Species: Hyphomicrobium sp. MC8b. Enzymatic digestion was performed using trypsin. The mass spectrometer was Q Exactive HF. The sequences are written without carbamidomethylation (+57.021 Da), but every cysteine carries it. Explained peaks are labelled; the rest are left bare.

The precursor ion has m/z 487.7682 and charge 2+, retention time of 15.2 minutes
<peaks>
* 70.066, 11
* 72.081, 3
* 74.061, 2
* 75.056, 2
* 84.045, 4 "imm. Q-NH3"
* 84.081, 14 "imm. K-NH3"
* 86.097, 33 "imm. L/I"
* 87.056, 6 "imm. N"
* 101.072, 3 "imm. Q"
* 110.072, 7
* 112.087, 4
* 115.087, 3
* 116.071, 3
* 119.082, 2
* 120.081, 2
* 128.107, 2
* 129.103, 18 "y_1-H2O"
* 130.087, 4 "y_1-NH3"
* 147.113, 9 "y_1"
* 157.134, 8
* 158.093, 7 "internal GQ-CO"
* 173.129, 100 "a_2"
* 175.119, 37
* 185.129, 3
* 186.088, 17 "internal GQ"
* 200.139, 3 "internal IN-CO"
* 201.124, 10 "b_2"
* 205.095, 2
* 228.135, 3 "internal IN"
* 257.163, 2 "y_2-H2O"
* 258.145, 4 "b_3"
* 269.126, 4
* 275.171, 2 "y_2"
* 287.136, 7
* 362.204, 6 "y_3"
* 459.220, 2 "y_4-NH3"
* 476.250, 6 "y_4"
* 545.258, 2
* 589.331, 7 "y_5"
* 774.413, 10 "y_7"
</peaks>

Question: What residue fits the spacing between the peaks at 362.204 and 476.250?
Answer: The spacing of 114.046 matches asparagine (N), whose residue mass is 114.043.

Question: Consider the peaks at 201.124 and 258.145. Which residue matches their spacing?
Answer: A difference of 57.021 is observed; it matches glycine (G), residue mass 57.021.

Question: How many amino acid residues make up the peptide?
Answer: It has 9 residues.

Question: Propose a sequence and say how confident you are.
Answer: SIGQINSQK (confidence 99%)

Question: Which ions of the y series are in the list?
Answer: y1, y2, y3, y4, y5 and y7.